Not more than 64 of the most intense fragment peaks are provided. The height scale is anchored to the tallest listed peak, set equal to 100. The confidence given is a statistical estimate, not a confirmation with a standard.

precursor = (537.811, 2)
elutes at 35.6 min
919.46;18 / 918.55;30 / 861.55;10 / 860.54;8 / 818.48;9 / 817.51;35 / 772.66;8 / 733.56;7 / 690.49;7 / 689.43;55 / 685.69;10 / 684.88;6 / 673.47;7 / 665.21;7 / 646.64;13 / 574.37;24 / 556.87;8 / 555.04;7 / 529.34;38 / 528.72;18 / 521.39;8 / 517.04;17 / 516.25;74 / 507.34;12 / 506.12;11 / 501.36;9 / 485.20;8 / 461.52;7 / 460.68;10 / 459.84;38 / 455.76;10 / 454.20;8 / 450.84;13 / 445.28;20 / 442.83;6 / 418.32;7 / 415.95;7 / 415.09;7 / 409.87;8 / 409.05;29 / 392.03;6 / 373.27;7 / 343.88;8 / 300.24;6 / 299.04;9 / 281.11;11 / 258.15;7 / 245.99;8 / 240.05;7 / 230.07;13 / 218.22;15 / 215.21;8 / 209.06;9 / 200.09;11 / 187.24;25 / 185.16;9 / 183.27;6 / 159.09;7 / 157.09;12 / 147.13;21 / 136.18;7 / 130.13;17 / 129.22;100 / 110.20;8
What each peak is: y1 at 147.13, y2 at 218.22, y4 at 418.32, y6 at 574.37, y7 at 689.43, y8 at 817.51, y9 at 918.55, y9 2+ at 459.84, b1 at 157.09, b2 at 258.15, b4 at 501.36, y2-H2O at 200.09, b2-H2O at 240.05, a1 at 129.22, parent-H2O 2+ at 528.72, y7 13C at 690.49, y8 13C at 818.48, y9 13C at 919.46
First choice: (carb)-ITKDGVTVAK (85%) / something else (15%)
Theoretical neutral mass: 1073.6081 Da
Explained intensity: 44%
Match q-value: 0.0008
Order not shown by the fragments: G5-V6, T7-V8

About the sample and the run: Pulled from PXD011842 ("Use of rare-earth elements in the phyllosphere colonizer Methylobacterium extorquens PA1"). Sample species: Methylorubrum extorquens PA1. Recorded for this sample: strain: PA1; material: bacterial cells; setting: in planta (Arabidopsis thaliana phyllosphere). Protein cleavage by trypsin. How were the spectra acquired? On Orbitrap Fusion, using HCD. Fragment m/z values are accurate only to about 0.5.